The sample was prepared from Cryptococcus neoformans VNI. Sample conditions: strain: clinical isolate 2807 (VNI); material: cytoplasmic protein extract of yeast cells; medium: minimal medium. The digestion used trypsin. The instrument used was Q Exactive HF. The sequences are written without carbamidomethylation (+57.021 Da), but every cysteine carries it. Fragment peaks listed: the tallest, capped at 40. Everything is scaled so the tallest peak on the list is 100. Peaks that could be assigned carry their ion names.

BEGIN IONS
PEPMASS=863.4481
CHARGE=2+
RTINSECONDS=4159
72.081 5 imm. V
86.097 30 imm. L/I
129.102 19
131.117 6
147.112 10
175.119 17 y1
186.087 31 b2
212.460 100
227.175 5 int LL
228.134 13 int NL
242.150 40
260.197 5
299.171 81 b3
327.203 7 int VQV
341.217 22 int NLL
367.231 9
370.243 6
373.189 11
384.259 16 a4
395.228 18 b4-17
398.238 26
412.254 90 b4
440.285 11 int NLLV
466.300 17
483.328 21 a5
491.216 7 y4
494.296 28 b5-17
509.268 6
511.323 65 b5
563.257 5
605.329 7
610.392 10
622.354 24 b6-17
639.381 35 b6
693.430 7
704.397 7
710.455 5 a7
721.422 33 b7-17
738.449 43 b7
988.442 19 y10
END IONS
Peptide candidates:
#1 ANLLVQVPGGQSANSDR - 0.99
Modified residues: none | Monoisotopic mass: 1724.8806 Da | Precursor mass error: +0.6 ppm | Share of listed intensity explained: 68% | Neutral mass: 1724.882 Da